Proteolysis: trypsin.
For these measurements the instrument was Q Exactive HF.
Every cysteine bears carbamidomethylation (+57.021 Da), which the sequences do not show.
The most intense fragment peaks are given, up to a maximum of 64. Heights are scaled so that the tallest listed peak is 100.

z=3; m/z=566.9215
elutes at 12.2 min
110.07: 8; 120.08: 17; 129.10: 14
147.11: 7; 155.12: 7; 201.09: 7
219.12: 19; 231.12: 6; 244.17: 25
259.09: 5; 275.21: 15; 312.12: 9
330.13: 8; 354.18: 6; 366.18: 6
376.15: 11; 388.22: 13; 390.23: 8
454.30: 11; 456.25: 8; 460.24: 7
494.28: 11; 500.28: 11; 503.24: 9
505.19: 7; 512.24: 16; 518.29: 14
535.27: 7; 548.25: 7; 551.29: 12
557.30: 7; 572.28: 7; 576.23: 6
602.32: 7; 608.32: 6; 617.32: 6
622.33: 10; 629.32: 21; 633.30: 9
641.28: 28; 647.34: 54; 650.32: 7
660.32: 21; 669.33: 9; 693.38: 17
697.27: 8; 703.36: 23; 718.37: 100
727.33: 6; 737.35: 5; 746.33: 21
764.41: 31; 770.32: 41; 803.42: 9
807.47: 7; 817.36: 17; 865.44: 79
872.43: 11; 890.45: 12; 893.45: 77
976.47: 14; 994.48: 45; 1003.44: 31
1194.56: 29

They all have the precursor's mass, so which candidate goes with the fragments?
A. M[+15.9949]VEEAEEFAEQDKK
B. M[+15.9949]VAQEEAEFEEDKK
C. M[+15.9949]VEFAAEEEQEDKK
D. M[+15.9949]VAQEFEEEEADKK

A, M[+15.9949]VEEAEEFAEQDKK. Matches (b and y ions) = 12 for A, 3 for B, 5 for C and 3 for D.

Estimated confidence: almost certain
Assignments: 120.08 = imm. F; 129.10 = y1-H2O; 147.11 = y1; 201.09 = internal EA; 219.12 = a2; 259.09 = internal EE; 275.21 = y2; 312.12 = internal EEA-H2O; 330.13 = internal EEA; 376.15 = b3; 390.23 = y3; 500.28 = y4-H2O; 505.19 = b4; 512.24 = b5-CH4SO; 518.29 = y4; 576.23 = b5; 629.32 = y5-H2O; 641.28 = b6-CH4SO; 647.34 = y5; 718.37 = y6; 770.32 = b7-CH4SO; 865.44 = y7; 976.47 = y8-H2O; 994.48 = y8; 1194.56 = y10